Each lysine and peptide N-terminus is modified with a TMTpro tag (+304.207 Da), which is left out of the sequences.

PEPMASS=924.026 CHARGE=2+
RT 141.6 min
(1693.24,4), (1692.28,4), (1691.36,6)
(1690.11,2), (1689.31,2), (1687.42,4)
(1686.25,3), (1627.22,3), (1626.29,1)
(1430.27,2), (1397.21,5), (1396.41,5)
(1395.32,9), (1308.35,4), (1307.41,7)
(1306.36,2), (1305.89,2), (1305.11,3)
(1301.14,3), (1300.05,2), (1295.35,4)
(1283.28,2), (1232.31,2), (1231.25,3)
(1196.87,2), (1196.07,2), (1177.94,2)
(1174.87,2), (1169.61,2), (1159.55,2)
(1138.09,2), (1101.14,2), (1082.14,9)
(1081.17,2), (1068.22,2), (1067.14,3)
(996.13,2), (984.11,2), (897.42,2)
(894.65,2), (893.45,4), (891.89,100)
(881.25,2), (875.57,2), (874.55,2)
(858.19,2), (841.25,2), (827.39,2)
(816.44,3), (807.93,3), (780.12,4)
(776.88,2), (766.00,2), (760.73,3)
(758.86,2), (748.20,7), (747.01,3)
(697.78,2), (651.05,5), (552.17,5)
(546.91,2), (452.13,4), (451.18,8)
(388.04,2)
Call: M[Oxidation]PEYLIEVTK 99%
PTMs: oxidation on M1
Calculated mass: 1846.0407 Da
Share of listed intensity explained: 16%
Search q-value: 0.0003
Identified fragments:
* 451.18 = y1
* 552.17 = y2
* 651.05 = y3
* 780.12 = y4
* 841.25 = b4
* 893.45 = y5
* 894.65 = y5 M+1
* 1067.14 = b6
* 1068.22 = b6 M+1
* 1295.35 = b8
* 1395.32 = y9

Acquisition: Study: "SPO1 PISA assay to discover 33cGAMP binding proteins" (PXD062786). The sample comes from Bacillus phage SPO1. Infected lysate plus ligand (200 µM) heated 48–58 °C; soluble fraction reduced, alkylated, precipitated, trypsin/LysC digested, TMTpro 16-plex labelled, pooled, high-pH fractionated (6); Orbitrap Eclipse with FAIMS, 180-min nanoLC, SPS-MS3 quantification. Recorded for this sample: material: phage-infected cell lysate; extract: soluble protein after heat treatment (PISA); multiplexed conditions: buffer control, 3′3′-cGAMP 200 µM, 3′3′-cGG 200 µM; heat gradient 48–58 °C. Proteins were subjected to digestion with trypsin. Fragmentation was carried out by CID, with Orbitrap Eclipse as the instrument. Low-resolution MS/MS; allow 0.5 m/z on fragment masses.